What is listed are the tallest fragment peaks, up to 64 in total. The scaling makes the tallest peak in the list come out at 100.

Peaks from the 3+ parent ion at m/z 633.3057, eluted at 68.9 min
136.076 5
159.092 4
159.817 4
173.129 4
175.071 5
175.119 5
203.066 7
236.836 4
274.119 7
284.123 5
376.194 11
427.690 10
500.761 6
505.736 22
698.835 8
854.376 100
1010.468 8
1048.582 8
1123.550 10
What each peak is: 175.119: y1 +R | 376.194: y3 +SN | 854.376: y7 | 427.690: y7++ | 698.835: y13++
Match: SQSQASLTGLAFM(ox)SPSNR - 0.60
Neutral mass: 1896.895 Da

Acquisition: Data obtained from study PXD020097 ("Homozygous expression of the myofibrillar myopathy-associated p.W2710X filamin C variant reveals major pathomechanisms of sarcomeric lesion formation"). This sample is of Mus musculus origin. Sample conditions: material: soleus muscle fiber sarcoplasm, laser-microdissected; extract: tryptic digest. The protease here was trypsin. Data were collected on Q Exactive.